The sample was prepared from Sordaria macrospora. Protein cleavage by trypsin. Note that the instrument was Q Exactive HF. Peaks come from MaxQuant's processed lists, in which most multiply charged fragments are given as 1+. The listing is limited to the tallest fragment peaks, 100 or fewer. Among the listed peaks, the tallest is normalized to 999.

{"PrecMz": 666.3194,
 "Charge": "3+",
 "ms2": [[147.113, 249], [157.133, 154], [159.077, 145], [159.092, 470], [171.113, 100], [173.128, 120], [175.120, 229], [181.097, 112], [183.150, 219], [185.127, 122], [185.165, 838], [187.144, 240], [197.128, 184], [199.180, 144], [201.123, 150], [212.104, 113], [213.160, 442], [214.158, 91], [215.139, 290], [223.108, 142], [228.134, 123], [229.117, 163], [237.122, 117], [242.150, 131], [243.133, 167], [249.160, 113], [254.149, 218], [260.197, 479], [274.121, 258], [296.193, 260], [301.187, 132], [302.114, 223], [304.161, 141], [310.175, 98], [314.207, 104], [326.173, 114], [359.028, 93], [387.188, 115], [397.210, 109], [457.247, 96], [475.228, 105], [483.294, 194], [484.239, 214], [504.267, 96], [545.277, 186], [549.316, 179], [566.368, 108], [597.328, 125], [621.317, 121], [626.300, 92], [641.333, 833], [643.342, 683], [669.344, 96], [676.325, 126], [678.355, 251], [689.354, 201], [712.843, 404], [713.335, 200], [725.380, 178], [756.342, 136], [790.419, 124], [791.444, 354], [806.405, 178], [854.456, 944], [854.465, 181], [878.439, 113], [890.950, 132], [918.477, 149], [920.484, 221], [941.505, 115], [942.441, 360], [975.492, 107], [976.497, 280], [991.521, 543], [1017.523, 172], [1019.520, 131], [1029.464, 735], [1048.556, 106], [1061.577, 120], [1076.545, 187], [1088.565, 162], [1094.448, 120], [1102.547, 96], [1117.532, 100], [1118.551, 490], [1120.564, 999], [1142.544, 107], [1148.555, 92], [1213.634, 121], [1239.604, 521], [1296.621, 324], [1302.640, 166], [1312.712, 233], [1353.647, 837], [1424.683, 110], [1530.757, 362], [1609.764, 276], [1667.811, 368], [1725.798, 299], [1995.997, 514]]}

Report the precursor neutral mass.
Subtract 1.00728 from the m/z and multiply the result by 3: 1995.936 Da.

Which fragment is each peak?
y12 at 1353.647, y5 at 641.333, y8 at 1029.464, y10 at 1239.604, y2 at 260.197, imm. W at 159.092, y13 2+ at 712.843, y7 at 942.441, y11 at 1296.621, y15 at 1725.798, y1 at 147.113, b3-H2O at 254.149, b2 at 159.077, b4 at 387.188, int. GGP at 212.104, y13 at 1424.683, y9 at 1142.544, y4 at 504.267, b6-H2O at 626.300

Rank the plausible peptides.
GTIDWAGGPISWDHEDIK (confidence 99%)

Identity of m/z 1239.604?
Assignment for m/z 1239.604: y10, i.e. the last 10 residues (PISWDHEDIK), charge 1+.

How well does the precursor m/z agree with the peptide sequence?
The computed m/z is 666.3182; the error is therefore +1.9 ppm.

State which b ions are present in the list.
b2 and b4.